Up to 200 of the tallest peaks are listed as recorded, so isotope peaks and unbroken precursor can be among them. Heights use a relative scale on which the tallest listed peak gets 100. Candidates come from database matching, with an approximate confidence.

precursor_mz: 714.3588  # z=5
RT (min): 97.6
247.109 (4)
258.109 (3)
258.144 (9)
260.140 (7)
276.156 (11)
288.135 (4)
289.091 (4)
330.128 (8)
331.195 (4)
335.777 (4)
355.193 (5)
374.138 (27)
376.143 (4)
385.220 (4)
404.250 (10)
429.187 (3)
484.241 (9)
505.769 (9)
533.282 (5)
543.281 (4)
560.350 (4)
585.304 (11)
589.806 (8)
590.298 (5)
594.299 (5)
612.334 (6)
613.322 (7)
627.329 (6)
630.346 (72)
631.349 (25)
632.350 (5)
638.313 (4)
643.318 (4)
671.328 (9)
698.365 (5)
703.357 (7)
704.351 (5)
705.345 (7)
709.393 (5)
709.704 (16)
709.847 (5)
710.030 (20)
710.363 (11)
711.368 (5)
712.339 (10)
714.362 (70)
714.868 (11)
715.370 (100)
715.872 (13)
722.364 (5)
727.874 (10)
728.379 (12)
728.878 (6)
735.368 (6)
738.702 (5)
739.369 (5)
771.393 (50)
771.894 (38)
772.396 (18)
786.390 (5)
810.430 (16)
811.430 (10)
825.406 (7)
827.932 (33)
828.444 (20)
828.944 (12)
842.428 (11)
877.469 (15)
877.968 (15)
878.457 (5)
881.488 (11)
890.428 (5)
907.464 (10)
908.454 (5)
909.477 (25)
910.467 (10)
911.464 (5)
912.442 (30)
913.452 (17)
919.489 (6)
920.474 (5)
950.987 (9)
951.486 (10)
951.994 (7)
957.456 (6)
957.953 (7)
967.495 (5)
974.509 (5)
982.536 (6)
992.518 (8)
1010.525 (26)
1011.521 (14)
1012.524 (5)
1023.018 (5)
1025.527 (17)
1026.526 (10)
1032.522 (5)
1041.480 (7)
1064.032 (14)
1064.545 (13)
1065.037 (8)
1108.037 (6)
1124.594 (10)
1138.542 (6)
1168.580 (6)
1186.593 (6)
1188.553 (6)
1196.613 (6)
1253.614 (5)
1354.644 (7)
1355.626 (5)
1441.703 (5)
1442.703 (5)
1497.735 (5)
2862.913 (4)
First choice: AEEVRPQVTWGTSPEM[Oxidation]VISIEDRVPDPEKEK
Confidence: confident
Not ruled out: none close
PTMs: oxidation on M16
Formula: C154H247N41O54S
Calculated monoisotopic mass: 3566.7563 Da
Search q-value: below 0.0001
Source protein: 3-isopropylmalate dehydratase large subunit (leuC, Q1LKH4)
Residues: 281-311
Precursor neutral mass: 3566.758 Da
Labelled peaks: M[Oxidation]V internal 247.11; y2-18 258.14; TW-28 internal 260.14; y2 276.16; TW internal 288.14; b3 330.13; PEM[Oxidation] internal 374.14; EVR internal 385.22; y3 404.25; PEKE internal 484.24; b9^2+ 505.77; b5 585.30; b10-18^2+ 589.81; b10-17^2+ 590.30; y5-18 612.33; y5-17 613.32; b11^2+ 627.33; y5 630.35; y5 isotope 631.35; y5 2nd isotope 632.35; y11^2+ 671.33; y18^3+ 709.70; b13-18^2+ 712.34; precursor^5+ 714.36; y12^2+ 727.87; y12^2+ isotope 728.38; y12^2+ 2nd isotope 728.88; y19^3+ 738.70; y13^2+ 771.39; y13^2+ isotope 771.89; y13^2+ 2nd isotope 772.40; y7-17 825.41; y14^2+ 827.93; y7 842.43; y15^2+ 877.47; y15^2+ isotope 877.97; a8 881.49; b8 909.48; y16^2+ 950.99; y16^2+ isotope 951.49; y16^2+ 2nd isotope 951.99; b17^2+ 957.46; b17^2+ isotope 957.95; a9 982.54; b9-18 992.52; b9 1010.53; b9 isotope 1011.52; b9 2nd isotope 1012.52; y18^2+ 1064.03; y21^2+ 1186.59; b10 1196.61; b11 1253.61; b24-18^2+ 1354.64; b13 1441.70; b13 isotope 1442.70

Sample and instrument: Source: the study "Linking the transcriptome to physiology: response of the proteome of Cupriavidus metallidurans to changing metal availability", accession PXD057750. The analysed material came from Cupriavidus metallidurans CH34. Peptides were produced with trypsin as the protease. Run on Orbitrap Exploris 480, fragmented with HCD.